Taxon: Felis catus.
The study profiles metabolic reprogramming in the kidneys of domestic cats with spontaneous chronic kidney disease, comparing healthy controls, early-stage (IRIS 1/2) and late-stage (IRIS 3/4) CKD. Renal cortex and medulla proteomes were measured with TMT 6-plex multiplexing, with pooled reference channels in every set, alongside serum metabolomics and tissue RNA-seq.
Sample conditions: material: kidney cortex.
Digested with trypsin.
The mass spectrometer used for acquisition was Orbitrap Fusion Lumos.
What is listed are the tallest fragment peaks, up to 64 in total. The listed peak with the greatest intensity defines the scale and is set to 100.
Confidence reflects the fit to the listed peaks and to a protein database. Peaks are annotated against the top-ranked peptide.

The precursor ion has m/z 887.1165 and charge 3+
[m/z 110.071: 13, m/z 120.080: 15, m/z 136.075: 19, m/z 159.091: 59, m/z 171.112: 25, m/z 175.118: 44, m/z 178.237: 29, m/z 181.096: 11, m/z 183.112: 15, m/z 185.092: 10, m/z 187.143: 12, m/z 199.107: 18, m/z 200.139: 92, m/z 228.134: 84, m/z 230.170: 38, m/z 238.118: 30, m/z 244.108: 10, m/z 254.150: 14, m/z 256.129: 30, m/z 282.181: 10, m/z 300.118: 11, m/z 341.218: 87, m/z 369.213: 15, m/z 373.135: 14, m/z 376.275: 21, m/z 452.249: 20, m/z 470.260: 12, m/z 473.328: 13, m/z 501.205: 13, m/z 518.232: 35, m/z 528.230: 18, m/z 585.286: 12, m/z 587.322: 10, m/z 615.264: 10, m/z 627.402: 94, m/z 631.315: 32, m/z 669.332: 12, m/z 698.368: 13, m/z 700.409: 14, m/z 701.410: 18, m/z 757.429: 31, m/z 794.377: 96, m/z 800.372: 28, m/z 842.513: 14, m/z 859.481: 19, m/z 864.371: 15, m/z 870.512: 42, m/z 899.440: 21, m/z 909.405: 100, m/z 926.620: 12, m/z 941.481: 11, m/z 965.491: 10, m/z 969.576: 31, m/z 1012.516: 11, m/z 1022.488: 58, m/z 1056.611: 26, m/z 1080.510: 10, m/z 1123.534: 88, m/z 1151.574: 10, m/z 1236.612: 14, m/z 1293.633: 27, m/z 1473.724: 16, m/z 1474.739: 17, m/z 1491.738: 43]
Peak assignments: {"y1 +R": 175.118, "y4 +NND": 518.232, "y5 +L": 631.315, "y6 +Y": 794.377, "y7 +D": 909.405, "y8 +I": 1022.488, "y9 +T": 1123.534, "y10 +L": 1236.612, "y11 +G": 1293.633, "y13 +PT": 1491.738, "b2 +NI": 228.134, "b3 +L": 341.218, "y4-NH3": 501.205, "y13-H2O": 1473.724, "b9-NH3": 965.491, "b10-NH3": 1151.574, "a2": 200.139, "internal LG": 171.112, "internal PT-H2O": 181.096, "internal PT": 199.107, "internal PTG-H2O": 238.118, "internal GW": 244.108, "internal PTG": 256.129, "internal PTGL": 369.213, "internal QED": 373.135, "internal LVQE": 470.260, "immonium Y": 136.075, "immonium W": 159.091, "y13-H2O isotope": 1474.739}
Possible identities:
  NILVQEDLGWPTGLTIDYLNNDR (0.99)
Calculated monoisotopic mass: 2658.3289 Da; Mass error: -0.5 ppm; Share of listed intensity explained: 62%; Bonds covered: 12 of 22; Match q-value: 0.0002; From protein: EGF-like domain-containing protein (LRP2, A0ABI8A380); Residues: 4219-4241; Organism: Felis catus